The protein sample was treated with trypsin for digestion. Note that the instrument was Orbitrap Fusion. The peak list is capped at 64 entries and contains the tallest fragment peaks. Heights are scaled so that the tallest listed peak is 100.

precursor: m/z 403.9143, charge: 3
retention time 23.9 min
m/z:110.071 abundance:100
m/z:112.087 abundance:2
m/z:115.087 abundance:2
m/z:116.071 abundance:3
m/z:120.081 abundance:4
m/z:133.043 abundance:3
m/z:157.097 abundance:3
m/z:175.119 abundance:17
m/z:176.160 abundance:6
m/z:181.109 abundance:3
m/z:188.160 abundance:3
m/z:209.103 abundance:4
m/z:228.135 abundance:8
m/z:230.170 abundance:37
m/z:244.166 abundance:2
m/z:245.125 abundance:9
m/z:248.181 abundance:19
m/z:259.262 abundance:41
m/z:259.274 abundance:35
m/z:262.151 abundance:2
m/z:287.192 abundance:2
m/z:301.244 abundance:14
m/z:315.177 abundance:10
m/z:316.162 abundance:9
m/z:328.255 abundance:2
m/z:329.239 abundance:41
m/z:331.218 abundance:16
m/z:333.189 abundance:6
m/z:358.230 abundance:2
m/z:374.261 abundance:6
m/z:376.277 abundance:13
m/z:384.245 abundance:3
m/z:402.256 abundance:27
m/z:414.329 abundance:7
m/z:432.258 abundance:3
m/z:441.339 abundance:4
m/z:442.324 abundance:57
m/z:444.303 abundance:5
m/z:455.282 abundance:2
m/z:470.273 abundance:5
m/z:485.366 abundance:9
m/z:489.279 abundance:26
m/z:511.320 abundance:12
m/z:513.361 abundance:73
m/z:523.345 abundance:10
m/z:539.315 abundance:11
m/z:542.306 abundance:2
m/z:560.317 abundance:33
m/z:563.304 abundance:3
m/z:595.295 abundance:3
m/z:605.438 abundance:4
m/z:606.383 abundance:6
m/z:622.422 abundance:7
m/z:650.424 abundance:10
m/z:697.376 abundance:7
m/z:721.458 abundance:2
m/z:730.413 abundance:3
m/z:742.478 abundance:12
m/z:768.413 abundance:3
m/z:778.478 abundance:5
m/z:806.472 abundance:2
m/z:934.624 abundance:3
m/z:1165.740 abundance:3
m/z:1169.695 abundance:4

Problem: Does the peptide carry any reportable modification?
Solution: Yes. To report: a TMT 6/10/11-plex tag on the N-terminus.

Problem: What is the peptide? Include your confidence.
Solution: (+229.16)-VIAHAGVASR (0.99)

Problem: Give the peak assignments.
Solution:
110.07: H immonium
513.36: b3
442.32: b2
329.24: b1
230.17: cleaved tag
560.32: y6
489.28: y5
175.12: y1
301.24: a1
650.42: b4
315.18: y3-H2O
485.37: a3
245.13: y2-NH3
316.16: y3-NH3
228.14: int(AGV)
414.33: a2
622.42: a4
697.38: y7
333.19: y3
778.48: b6
209.10: int(AH)
181.11: int(AH-CO)
432.26: y4
157.10: int(GV)
768.41: y8
262.15: y2
721.46: b5
542.31: y6-H2O
112.09: R-NH3 immonium